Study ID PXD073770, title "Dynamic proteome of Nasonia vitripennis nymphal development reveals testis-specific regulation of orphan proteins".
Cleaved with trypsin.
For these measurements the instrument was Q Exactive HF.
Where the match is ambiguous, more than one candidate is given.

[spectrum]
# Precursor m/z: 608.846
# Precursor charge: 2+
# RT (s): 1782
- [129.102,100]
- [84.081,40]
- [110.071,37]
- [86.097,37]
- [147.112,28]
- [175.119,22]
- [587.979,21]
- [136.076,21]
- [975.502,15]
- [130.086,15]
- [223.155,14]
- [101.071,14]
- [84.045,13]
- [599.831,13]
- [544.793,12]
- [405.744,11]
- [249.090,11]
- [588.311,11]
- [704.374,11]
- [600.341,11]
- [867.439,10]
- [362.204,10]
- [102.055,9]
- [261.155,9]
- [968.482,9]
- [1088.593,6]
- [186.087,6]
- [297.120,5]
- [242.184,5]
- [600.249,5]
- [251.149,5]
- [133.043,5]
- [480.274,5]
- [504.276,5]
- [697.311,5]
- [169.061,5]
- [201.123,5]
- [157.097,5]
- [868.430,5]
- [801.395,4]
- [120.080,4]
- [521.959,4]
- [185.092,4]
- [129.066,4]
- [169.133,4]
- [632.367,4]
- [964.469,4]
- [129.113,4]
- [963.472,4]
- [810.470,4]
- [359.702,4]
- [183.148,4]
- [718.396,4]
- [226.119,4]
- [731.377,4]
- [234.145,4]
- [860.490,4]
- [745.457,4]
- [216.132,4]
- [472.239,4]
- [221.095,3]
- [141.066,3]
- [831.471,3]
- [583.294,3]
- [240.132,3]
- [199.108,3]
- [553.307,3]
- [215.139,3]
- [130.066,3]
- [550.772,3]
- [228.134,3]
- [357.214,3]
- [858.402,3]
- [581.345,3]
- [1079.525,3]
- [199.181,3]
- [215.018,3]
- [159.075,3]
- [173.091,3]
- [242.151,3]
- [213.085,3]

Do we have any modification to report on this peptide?
No modification to report.

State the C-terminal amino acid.
It is arginine (R).

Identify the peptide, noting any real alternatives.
{"KLDDLKITDR": "confident"}

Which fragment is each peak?
175.119 y1, 504.276 y4, 632.367 y5, 745.457 y6, 860.490 y7, 975.502 y8, 1088.593 y9, 544.793 y9²⁺, 242.184 b2, 357.214 b3, 472.239 b4, 600.341 precursor-NH3²⁺, 84.081 K-NH3 immonium, 86.097 L/I immonium, 129.113 R immonium

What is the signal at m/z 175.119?
The m/z 175.119 peak is y1, meaning the last residue (R), charge 1+.

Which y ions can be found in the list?
y1, y4, y5, y6, y7, y8 and y9.

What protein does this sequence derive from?
Succinate dehydrogenase [ubiquinone] flavoprotein subunit, mitochondrial (100119074, A0A7M6UDF0), residues 542 to 551.

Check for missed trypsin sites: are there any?
2, after K1 and K6.